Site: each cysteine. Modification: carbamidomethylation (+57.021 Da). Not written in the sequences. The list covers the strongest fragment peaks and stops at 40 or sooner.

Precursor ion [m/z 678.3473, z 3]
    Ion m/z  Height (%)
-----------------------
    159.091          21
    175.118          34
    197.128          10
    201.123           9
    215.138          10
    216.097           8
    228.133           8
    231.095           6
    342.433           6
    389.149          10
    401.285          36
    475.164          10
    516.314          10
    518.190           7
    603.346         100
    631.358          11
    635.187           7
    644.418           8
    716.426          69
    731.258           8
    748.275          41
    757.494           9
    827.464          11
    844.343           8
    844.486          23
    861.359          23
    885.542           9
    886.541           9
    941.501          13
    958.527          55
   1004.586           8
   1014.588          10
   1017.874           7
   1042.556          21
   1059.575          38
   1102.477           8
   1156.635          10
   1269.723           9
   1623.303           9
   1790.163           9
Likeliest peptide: LCDETEILTNQLSDLIR - high, 99%
Elemental formula: C85H145N23O32S
Calculated mass: 2032.0147 Da
Cleavages seen: 12 of 16
From protein: Vinculin (MEDL_36897, A0A8S3SQS6)
Residues the ladder does not order: L1-D3, T5-E6
Marked peaks:
* 603.35 = y5
* 716.43 = y6
* 958.53 = y8
* 748.28 = b6
* 1059.58 = y9
* 401.29 = y3
* 175.12 = y1
* 861.36 = b7
* 844.49 = y7
* 1042.56 = y9-NH3
* 941.50 = y8-NH3
* 827.46 = y7-NH3
* 475.16 = int DETE
* 516.31 = y4
* 215.14 = int LT
* 197.13 = int LT-H2O
* 389.15 = b3
* 201.12 = int LS
* 216.10 = int TN
* 518.19 = b4
* 231.10 = int ET

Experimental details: Organism of origin: Mytilus edulis. Sample conditions: material: digestive gland mitochondria; extract: phosphoprotein enrichment; treatment: hypoxia-reoxygenation (10 min anoxia, 15 min reoxygenation). Protease used: trypsin. The data come from Q Exactive.